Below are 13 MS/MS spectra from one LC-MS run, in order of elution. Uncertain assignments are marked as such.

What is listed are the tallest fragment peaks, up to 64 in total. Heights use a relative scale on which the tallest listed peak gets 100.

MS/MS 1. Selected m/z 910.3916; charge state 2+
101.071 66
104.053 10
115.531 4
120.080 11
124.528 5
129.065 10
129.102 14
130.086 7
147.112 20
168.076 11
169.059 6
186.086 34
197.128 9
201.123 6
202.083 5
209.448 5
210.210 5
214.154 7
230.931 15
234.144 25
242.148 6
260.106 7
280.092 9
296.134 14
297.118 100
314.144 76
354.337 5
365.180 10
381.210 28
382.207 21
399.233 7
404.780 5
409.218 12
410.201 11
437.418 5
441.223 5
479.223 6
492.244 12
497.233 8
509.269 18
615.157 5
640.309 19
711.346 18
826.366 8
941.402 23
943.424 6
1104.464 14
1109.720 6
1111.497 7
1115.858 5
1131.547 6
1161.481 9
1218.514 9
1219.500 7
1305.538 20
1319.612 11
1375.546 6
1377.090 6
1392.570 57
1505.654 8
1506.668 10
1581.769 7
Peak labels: y1 +K 147.11 | y2 +S 234.14 | y3 +F 381.21 | y4 +Q 509.27 | y5 +M 640.31 | y6 +A 711.35 | y7 +D 826.37 | y8 +D 941.40 | y9 +Y 1104.46 | y10 +N 1218.51 | y11 +S 1305.54 | y12 +S 1392.57 | y13 +I 1505.65 | b2 +QG 186.09 | b3 +Q 314.14 | y1-H2O 129.10 | y1-NH3 130.09 | y4-NH3 492.24 | y12-NH3 1375.55 | b2-H2O 168.08 | b2-NH3 169.06 | b3-H2O 296.13 | b3-NH3 297.12 | b4-H2O 409.22 | b4-NH3 410.20 | b5-NH3 497.23 | b11-H2O 1161.48 | a1 101.07 | internal IS 201.12 | internal SN 202.08 | internal QI-CO 214.15 | internal QI 242.15 | internal MQ 260.11 | imm M 104.05 | imm F 120.08 | y10 isotope 1219.50 | y13 isotope 1506.67
Peptide candidates:
#1 QGQISSNYDDAMQFSK selected as M+1 [0.90]
From protein: Zinc finger protein 281 (ZNF281, Q9Y2X9)

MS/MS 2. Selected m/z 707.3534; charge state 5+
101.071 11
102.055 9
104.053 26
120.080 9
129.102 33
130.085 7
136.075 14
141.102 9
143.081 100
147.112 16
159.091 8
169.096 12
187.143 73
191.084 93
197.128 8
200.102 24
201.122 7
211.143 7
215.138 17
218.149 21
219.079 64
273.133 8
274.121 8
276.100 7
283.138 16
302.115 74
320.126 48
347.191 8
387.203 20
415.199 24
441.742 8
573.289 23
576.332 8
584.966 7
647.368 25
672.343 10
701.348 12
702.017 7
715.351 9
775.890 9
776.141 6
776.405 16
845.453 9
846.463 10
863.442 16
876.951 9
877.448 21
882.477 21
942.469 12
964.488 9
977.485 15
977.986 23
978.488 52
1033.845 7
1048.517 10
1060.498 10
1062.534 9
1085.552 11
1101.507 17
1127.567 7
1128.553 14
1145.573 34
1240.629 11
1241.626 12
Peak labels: y1 +K 147.11 | y2 +A 218.15 | y3 +E 347.19 | y5 +TK 576.33 | y6 +A 647.37 | y7 +E 776.41 | y8 +S 863.44 | y9 +N 977.49 | y10 +A 1048.52 | y11 +P 1145.57 | y11 2+ 573.29 | y20 2+ 1060.50 | b2 +SM 219.08 | b3 +T 320.13 | y1-H2O 129.10 | y1-NH3 130.09 | y2-NH3 201.12 | y11-H2O 1127.57 | y11-NH3 1128.55 | y21-NH3 2+ 1101.51 | b3-H2O 302.12 | b4-H2O 415.20 | a2 191.08 | internal PA-CO 141.10 | internal PA 169.10 | internal TL-CO 187.14 | internal TL-H2O 197.13 | internal LP 211.14 | internal TL 215.14 | internal PAN 283.14 | internal PSYRPA 672.34 | imm E 102.06 | imm M 104.05 | imm Y 136.08
Peptide candidates:
#1 SMTLPSYRPAPLVSGDLR(cit)ENMAPANSEATKEAK [0.15]
#2 SMTLPSYRPAPLVSGDLREN(deam)MAPANSEATKEAK [0.10]
#3 SMTLPSYRPAPLVSGDLRENMAPANSEATKEAK selected as M+1 [0.10]

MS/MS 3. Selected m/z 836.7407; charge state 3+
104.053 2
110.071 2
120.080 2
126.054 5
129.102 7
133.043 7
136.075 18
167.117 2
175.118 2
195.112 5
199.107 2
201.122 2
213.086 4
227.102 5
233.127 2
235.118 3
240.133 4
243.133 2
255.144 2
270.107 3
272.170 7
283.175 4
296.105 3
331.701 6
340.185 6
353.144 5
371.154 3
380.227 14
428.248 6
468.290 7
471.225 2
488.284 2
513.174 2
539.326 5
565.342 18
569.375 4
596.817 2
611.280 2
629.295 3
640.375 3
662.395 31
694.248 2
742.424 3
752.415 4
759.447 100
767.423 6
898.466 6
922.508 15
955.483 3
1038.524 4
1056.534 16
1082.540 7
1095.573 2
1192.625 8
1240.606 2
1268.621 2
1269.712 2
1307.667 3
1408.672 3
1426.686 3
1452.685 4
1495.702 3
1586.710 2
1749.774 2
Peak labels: y1 +R 175.12 | y5 539.33 | y6 +T 640.38 | y11 1095.57 | y12 +P 1192.63 | y12 2+ 596.82 | b3-H2O 240.13 | imm H 110.07 | imm F 120.08
Peptide candidates:
#1 GSISSGLEFVSHN(deam)PPSEAATPPVAR [0.75]
#2 GSISSGLEFVSHNPPSEAATPPVAR selected as M+1 [0.10]
The 1 Da shift has two readings: isotope or deamidation.
From protein: Ataxin-2 (ATXN2, Q99700)

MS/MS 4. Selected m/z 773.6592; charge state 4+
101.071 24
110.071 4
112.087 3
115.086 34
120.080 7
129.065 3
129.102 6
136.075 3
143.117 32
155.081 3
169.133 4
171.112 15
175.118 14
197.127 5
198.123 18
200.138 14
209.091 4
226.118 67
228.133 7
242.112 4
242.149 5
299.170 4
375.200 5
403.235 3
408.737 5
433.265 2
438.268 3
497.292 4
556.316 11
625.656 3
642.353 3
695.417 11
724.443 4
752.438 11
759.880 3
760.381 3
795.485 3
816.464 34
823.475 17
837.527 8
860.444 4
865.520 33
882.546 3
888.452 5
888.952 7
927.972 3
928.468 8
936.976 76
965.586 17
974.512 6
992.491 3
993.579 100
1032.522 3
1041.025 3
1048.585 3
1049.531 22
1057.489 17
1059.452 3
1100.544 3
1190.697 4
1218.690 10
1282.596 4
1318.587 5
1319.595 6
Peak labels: y1 +R 175.12 | y7 816.46 | y7 2+ 408.74 | y13 2+ 759.88 | y16 2+ +GSL 888.45 | y17 2+ +P 936.98 | y19 2+ +PQ 1049.53 | b2 +AV 171.11 | b3 +Q 299.17 | b5 +TR 556.32 | b7 +PV 752.44 | b8 +L 865.52 | b8 2+ 433.27 | b9 +Q 993.58 | b9 2+ 497.29 | b11 +PQ 1218.69 | y9-NH3 1100.54 | y17-H2O 2+ 927.97 | y17-NH3 2+ 928.47 | y18-NH3 2+ 992.49 | y19-NH3 2+ 1041.03 | a2 143.12 | a7 724.44 | a8 837.53 | a9 965.59 | a11 1190.70 | internal PG 155.08 | internal PV-CO 169.13 | internal PV 197.13 | internal QP-CO 198.12 | internal VQ-CO 200.14 | internal QP 226.12 | internal VQ 228.13 | internal PGS 242.11 | internal LQ 242.15 | internal PVLQ 438.27 | imm Q 101.07 | imm R-NH3 112.09 | y13 2+ isotope 760.38 | y16 2+ isotope 888.95
Peptide candidates:
#1 AVQTRPVLQPQPGSLNSSIWDGSEVLRR selected as M+1 [0.90]
From protein: Protein PAT1 homolog 1 (PATL1, Q86TB9)

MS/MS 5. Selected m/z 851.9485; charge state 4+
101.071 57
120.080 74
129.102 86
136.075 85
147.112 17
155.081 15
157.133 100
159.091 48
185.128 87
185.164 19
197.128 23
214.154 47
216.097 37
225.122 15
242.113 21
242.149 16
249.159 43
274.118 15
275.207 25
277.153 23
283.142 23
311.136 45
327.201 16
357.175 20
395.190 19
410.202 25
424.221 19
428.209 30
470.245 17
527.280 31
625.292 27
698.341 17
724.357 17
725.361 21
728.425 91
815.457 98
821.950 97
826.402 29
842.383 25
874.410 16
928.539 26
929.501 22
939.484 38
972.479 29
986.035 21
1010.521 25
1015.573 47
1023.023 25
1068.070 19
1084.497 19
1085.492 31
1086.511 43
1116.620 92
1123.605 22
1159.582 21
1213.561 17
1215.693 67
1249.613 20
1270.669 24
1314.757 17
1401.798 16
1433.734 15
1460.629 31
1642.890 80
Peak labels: y1 +K 147.11 | y2 +K 275.21 | y7 728.43 | y8 +S 815.46 | y9 +L 928.54 | y10 +S 1015.57 | y11 +T 1116.62 | y12 +V 1215.69 | y13 +V 1314.76 | y14 +S 1401.80 | y17 +PGS 1642.89 | y17 2+ 821.95 | y19 2+ +SQ 929.50 | y20 2+ +I 986.04 | b2 +IA 185.13 | b9 1010.52 | b10 +L 1123.61 | b11 +F 1270.67 | b12 +Y 1433.73 | y1-H2O 129.10 | a2 157.13 | internal PG 155.08 | internal QL-CO 214.15 | internal SQ 216.10 | internal PGS 242.11 | internal QL 242.15 | internal YI-CO 249.16 | internal YI 277.15 | internal QPG 283.14 | internal FY 311.14 | internal PTK 327.20 | internal GEAV 357.18 | internal LFY 424.22 | internal PGSSV 428.21 | internal PGSSVV 527.28 | internal PTKNEQ 698.34 | imm Q 101.07 | imm F 120.08 | imm Y 136.08
Peptide candidates:
#1 IAPTKNEQQLFYISQPGSSVVTSLSPGEAVKK selected as M+1 [0.85]
From protein: Double-strand break repair protein MRE11 (MRE11, P49959)

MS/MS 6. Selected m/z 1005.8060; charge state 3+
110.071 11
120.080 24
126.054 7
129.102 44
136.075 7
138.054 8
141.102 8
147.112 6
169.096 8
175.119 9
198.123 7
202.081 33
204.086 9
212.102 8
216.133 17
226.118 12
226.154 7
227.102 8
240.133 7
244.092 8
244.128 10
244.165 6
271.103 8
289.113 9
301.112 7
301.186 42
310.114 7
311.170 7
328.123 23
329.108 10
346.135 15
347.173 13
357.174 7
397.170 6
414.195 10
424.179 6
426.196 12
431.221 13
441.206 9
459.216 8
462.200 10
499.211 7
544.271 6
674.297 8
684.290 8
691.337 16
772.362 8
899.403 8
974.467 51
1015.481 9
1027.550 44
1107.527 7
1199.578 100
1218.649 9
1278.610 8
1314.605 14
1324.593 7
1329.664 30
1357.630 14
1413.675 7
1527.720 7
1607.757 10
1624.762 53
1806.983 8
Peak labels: y1 +K 147.11 | y2 +P 244.17 | y3 +G 301.19 | y5 +QD 544.27 | y6 +F 691.34 | y8 +PW 974.47 | y10 +PQ 1199.58 | y11 +D 1314.61 | y12 +V 1413.68 | y13 +N 1527.72 | y14 +P 1624.76 | y20 2+ 1107.53 | y24 2+ 1278.61 | b2 +SN 202.08 | b3 +S 289.11 | b4 +G 346.14 | b5 +L 459.22 | b26 2+ 1357.63 | y1-H2O 129.10 | y2-H2O 226.15 | b3-H2O 271.10 | b4-H2O 328.12 | b4-NH3 329.11 | b5-H2O 441.21 | b6-NH3 499.21 | b8-H2O 684.29 | a5 431.22 | internal PQ-CO 198.12 | internal PN 212.10 | internal SK 216.13 | internal PQ 226.12 | internal QD 244.09 | internal VSG 244.13 | internal QDG 301.11 | internal PNV 311.17 | internal MSK 347.17 | internal LGGE 357.17 | internal PNVD 426.20 | internal PWFQD 674.30 | imm F 120.08
Peptide candidates:
#1 SNSGLGGEVSGVMSKPNVDPQPWFQDGPK selected as M+1 [0.90]
From protein: LIM domain-containing protein 1 (LIMD1, Q9UGP4)

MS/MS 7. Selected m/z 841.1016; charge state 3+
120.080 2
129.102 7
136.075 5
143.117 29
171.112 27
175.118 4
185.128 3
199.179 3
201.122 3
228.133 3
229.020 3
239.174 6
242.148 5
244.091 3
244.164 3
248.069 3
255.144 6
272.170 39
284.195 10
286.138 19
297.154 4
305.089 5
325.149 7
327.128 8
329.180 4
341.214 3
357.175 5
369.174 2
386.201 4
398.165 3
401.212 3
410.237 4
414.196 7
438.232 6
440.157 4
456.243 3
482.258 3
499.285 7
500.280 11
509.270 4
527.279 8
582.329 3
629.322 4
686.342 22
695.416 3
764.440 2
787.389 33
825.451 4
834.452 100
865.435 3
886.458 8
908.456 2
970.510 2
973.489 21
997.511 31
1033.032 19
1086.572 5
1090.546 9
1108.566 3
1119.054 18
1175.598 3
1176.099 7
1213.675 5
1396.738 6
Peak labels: y1 +R 175.12 | y2 +P 272.17 | y3 +E 401.21 | y4 +V 500.28 | y5 +E 629.32 | y6 +G 686.34 | y7 +T 787.39 | y8 +V 886.46 | y9 +S 973.49 | y10 +L 1086.57 | y16 2+ 834.45 | y19 2+ +PND 997.51 | y20 2+ +A 1033.03 | y21 2+ +D 1090.55 | y22 2+ +G 1119.05 | y23 2+ +L 1175.60 | b2 +GL 171.11 | b3 +L 284.20 | b4 +G 341.21 | b5 +D 456.24 | b6 +A 527.28 | y2-NH3 255.14 | y14-H2O 1396.74 | y16-H2O 2+ 825.45 | b5-H2O 438.23 | b6-H2O 509.27 | a2 143.12 | a6 499.29 | internal LS 201.12 | internal GDA 244.09 | internal LGD 286.14 | internal PND 327.13 | internal GGTL 329.18 | internal LGDA 357.18 | internal DAPN 398.17 | internal PRGGTL 582.33 | y23 2+ isotope 1176.10
Peptide candidates:
#1 GLLGDAPNDPRGGTLLSVTGEVEPR selected as M+1 [0.90]

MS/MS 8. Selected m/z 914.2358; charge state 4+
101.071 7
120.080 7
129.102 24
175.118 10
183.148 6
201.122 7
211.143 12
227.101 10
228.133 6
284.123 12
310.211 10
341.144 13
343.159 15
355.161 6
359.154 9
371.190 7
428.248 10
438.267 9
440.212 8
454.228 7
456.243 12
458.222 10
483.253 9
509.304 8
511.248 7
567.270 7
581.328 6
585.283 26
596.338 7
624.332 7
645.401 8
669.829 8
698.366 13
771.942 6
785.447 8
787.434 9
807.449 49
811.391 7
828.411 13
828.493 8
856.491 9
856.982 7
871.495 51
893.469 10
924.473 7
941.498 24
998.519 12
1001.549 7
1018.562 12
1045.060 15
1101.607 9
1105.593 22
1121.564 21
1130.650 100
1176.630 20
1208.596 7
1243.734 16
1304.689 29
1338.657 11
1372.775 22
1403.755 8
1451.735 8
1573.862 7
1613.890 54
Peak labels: y1 +R 175.12 | y6 645.40 | y8 +PE 871.50 | y9 +F 1018.56 | y10 +S 1105.59 | y11 +A 1176.63 | y12 +Q 1304.69 | y13 +V 1403.76 | y15 +PL 1613.89 | y15 2+ 807.45 | y16 2+ +V 856.98 | y19 2+ +STT 1001.55 | y20 2+ +S 1045.06 | y21 2+ +L 1101.61 | b7 828.41 | b8 +I 941.50 | b9 +G 998.52 | b13 1338.66 | b13 2+ 669.83 | b14 +I 1451.74 | b7-NH3 811.39 | b8-NH3 924.47 | internal PL-CO 183.15 | internal LS 201.12 | internal PL 211.14 | internal PE 227.10 | internal VQ 228.13 | internal GPE 284.12 | internal VPL 310.21 | internal GPEG 341.14 | internal PEGA 355.16 | internal EGAL 371.19 | internal PLVQ 438.27 | internal PEGGI 454.23 | internal PLVQA 509.30 | internal PLVQAS 596.34 | imm Q 101.07 | imm F 120.08
Peptide candidates:
#1 IKQESNQIGPEGGILSSTTVPLVQASFPEGALTKR selected as M+1 [0.90]
From protein: Ankyrin-3 (ANK3, Q12955)

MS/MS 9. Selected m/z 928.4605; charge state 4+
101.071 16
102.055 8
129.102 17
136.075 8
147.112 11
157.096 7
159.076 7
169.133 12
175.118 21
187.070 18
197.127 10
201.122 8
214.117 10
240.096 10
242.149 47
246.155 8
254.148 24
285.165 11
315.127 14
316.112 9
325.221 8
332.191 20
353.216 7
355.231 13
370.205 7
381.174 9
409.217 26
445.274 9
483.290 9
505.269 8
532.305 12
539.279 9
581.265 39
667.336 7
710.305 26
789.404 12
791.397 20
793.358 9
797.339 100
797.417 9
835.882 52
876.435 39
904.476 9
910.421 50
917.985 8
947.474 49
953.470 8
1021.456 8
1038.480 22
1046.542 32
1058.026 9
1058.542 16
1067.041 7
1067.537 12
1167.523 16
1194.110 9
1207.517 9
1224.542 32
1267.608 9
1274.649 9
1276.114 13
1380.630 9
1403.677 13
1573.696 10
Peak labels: y1 +K 147.11 | y3 +GQ 332.19 | y4 +L 445.27 | y5 +S 532.31 | y7 +EQ 789.40 | y8 +S 876.44 | y9 +A 947.47 | y10 +V 1046.54 | y12 +DI 1274.65 | b2 +QR 285.17 | b9 953.47 | b15 2+ 797.42 | b17 2+ +LQ 917.99 | b25 2+ 1276.11 | y1-H2O 129.10 | b25-NH3 2+ 1267.61 | a1 101.07 | internal AAA 214.12 | internal DGAA 315.13 | internal AED 316.11 | imm E 102.06
Peptide candidates:
#1 QRPDLGSAQKGLQVDLQSDGAAAEDIVASEQSLGQK selected as M+1 [0.90]
From protein: DNA replication licensing factor MCM4 (MCM4, P33991)

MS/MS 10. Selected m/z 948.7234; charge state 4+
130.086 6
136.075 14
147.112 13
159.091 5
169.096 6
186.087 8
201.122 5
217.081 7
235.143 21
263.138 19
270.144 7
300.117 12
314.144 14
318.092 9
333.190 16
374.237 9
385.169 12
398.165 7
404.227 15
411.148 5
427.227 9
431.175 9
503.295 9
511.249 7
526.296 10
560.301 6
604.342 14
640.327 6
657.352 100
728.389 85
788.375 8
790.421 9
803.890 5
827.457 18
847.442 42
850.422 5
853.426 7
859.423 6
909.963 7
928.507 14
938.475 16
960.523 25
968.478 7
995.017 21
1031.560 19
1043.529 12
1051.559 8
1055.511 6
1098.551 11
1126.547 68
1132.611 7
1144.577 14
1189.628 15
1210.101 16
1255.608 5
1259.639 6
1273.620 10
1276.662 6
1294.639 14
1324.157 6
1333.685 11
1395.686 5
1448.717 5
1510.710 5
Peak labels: y1 +K 147.11 | y3 +NL 374.24 | y5 +GE 560.30 | y7 +AP 728.39 | y8 +V 827.46 | y9 +T 928.51 | y10 +D 1043.53 | y11 +T 1144.58 | y12 +E 1273.62 | b2 +GQ 186.09 | b3 +Q 314.14 | b4 +L 427.23 | b5 +V 526.30 | b7 +MM 788.38 | b14 2+ 803.89 | b15 2+ +V 853.43 | b16 2+ +L 909.96 | b17 2+ +G 938.48 | b18 2+ +I 995.02 | b19 2+ +L 1051.56 | b22 2+ +SDD 1210.10 | b23 2+ +V 1259.64 | b24 2+ +E 1324.16 | y1-NH3 130.09 | y12-H2O 1255.61 | internal AP 169.10 | internal LS 201.12 | internal TD 217.08 | internal SDD 318.09 | internal PGEN 398.17 | internal LSDD 431.18 | internal PGENL 511.25
Peptide candidates:
#1 GQQLVMMPNKHNVEVLGILSDDVETDTVAPGENLK selected as M+1 [0.90]
From protein: Eukaryotic peptide chain release factor GTP-binding subunit ERF3A (GSPT1, P15170)

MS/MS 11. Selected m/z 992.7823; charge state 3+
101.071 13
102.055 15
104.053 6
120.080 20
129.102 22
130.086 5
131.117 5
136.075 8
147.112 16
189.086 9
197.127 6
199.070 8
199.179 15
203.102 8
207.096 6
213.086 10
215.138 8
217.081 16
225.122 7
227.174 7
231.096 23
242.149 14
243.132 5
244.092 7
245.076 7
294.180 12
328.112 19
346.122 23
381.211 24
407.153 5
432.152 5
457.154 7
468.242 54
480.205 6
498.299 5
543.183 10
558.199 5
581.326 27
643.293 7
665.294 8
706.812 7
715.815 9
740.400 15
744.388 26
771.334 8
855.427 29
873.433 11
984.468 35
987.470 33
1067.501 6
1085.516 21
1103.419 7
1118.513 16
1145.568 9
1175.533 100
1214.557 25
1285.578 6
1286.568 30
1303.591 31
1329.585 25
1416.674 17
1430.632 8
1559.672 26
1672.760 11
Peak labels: y1 +K 147.11 | y2 +F 294.18 | y3 +S 381.21 | y4 +S 468.24 | y5 +L 581.33 | y6 +Y 744.39 | y7 +E 873.43 | y8 +N 987.47 | y9 +M 1118.51 | y10 +G 1175.53 | y11 +Q 1303.59 | y12 +L 1416.67 | b2 +LL 227.17 | b4 +DR 498.30 | b6 +NQ 740.40 | b7 +D 855.43 | b8 +E 984.47 | b9 +T 1085.52 | b10 +E 1214.56 | b11 +D 1329.59 | b11 2+ 665.29 | b12 +T 1430.63 | b12 2+ 715.82 | b13 +E 1559.67 | b14 +L 1672.76 | y1-H2O 129.10 | y1-NH3 130.09 | y11-H2O 1285.58 | y11-NH3 1286.57 | y11-H2O 2+ 643.29 | b9-H2O 1067.50 | b12-H2O 2+ 706.81 | b13-H2O 2+ 771.33 | a2 199.18 | internal DT-CO 189.09 | internal DT-H2O 199.07 | internal ET-CO 203.10 | internal ET-H2O 213.09 | internal EL-CO 215.14 | internal DT 217.08 | internal EL-H2O 225.12 | internal ET 231.10 | internal LQ 242.15 | internal EL 243.13 | internal QD 244.09 | internal DE 245.08 | internal DET-H2O 328.11 | internal DET 346.12 | internal NEY 407.15 | internal GMNE 432.15 | imm Q 101.07 | imm E 102.06 | imm M 104.05 | imm F 120.08 | imm Y 136.08
Peptide candidates:
#1 LLDRNQDETEDTELQGMNEYLSSFK selected as M+1 [0.90]
From protein: Chromodomain-helicase-DNA-binding protein 4 (CHD4, Q14839)

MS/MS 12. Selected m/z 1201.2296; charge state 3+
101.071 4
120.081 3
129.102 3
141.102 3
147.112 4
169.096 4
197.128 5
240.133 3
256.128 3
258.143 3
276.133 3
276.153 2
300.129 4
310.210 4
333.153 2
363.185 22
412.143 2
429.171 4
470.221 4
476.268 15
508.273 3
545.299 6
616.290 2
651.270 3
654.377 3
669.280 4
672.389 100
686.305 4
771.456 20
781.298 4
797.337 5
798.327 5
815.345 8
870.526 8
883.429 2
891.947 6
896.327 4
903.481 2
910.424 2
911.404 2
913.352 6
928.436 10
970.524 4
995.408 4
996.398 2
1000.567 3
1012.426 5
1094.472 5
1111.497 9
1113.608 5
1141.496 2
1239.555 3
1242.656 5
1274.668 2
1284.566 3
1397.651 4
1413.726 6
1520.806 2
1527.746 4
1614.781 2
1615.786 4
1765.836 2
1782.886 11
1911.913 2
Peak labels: y1 +K 147.11 | y2 +E 276.15 | y3 +S 363.19 | y4 +L 476.27 | y6 +PV 672.39 | y7 +V 771.46 | y8 +V 870.53 | y10 +NE 1113.61 | y11 +E 1242.66 | y13 +GN 1413.73 | y14 +N 1527.75 | y15 +S 1614.78 | y17 +PA 1782.89 | y17 2+ 891.95 | b3 +NGQ 300.13 | b4 +E 429.17 | b7 +SGL 686.31 | b8 +E 815.35 | b9 +I 928.44 | y1-H2O 129.10 | y2-H2O 258.14 | y6-H2O 654.38 | y17-NH3 1765.84 | y17-NH3 2+ 883.43 | b4-NH3 412.14 | b7-NH3 669.28 | b8-H2O 797.34 | b8-NH3 798.33 | b9-H2O 910.42 | b9-NH3 911.40 | b13-H2O 1284.57 | b14-H2O 1397.65 | internal AP-CO 141.10 | internal AP 169.10 | internal VP 197.13 | internal APA 240.13 | internal PAS 256.13 | internal QF 276.13 | internal PVL 310.21 | internal QFG 333.15 | imm Q 101.07 | imm F 120.08 | y15 isotope 1615.79
Peptide candidates:
#1 NGQESGLEIGTDTIQFGAPASNGNENEVVPVLSEK selected as M+1 [0.50]
#2 NGQESGLEIGTDTIQ(deam)FGAPASNGNENEVVPVLSEK [0.30]

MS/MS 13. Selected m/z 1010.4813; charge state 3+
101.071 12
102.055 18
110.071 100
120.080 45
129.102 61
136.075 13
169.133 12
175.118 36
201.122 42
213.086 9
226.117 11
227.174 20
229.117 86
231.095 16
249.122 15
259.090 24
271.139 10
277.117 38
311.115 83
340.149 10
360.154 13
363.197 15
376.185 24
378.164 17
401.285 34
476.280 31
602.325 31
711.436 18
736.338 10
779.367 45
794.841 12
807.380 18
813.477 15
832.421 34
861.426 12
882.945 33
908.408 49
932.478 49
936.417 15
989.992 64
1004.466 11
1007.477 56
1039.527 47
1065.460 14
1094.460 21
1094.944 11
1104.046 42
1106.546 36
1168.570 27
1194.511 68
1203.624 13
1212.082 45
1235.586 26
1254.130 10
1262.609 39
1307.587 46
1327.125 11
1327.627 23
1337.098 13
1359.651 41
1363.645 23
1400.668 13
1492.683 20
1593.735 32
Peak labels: y1 +R 175.12 | y3 +LL 401.29 | y10 2+ 602.33 | y14 2+ 832.42 | y15 2+ +T 882.95 | y16 2+ +V 932.48 | y17 2+ +D 989.99 | y18 2+ +V 1039.53 | y19 2+ +E 1104.05 | y20 2+ +E 1168.57 | y21 2+ +S 1212.08 | y22 2+ +T 1262.61 | y23 2+ +E 1327.13 | y24 2+ +F 1400.67 | b2 +VE 229.12 | b3 +F 376.19 | a2 201.12 | parent-NH3 3+ 1004.47 | internal FET-H2O 360.15 | internal FET 378.16 | imm E 102.06 | imm F 120.08 | y23 2+ isotope 1327.63
Peptide candidates:
#1 VEFETSEEVDVTPTFDTMGLREDLLR selected as M+1 [0.40]

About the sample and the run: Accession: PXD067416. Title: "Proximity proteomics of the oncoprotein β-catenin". Source species: Homo sapiens. Conditions of this sample: strain: HEK293T; material: cells, streptavidin pull-down of biotinylated proteins; treatment: biotin; dose: 500 µM biotin; time: 3 h biotin labelling; medium: DMEM with 10% fetal bovine serum. enzyme=trypsin. The instrument in this experiment was LTQ Orbitrap Velos; ions were fragmented by HCD.